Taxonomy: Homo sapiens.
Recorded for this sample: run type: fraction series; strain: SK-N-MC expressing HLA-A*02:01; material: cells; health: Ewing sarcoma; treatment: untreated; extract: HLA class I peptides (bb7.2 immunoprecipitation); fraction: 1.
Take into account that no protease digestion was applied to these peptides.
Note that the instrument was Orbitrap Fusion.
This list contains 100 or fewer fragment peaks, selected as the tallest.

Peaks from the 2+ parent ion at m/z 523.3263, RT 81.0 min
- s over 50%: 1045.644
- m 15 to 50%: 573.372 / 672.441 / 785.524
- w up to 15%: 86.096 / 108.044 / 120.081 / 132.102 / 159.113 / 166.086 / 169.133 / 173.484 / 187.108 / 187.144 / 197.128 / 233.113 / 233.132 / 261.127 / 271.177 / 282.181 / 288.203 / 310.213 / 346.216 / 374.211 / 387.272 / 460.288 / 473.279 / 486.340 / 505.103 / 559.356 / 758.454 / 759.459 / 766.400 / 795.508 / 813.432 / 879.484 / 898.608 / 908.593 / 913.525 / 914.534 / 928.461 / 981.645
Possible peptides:
1. M[Oxidation]ILVLRTAL (confidence 99%)
Theoretical neutral mass: 1044.6365 Da; Precursor mass error: +1.4 ppm; Intensity explained: 79%; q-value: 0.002; Organism: Homo sapiens; Measured neutral mass: 1044.638 Da
Peak identities: 132.102 y1 +L; 460.288 y4 +RTA; 573.372 y5 +L; 672.441 y6 +V; 785.524 y7 +L; 898.608 y8 +I; 261.127 b2 +M[Oxidation]I; 374.211 b3 +L; 473.279 b4 +V; 197.128 b2-CH4SO; 310.213 b3-CH4SO; 233.132 a2; 346.216 a3; 1045.644 parent; 86.096 L/I immonium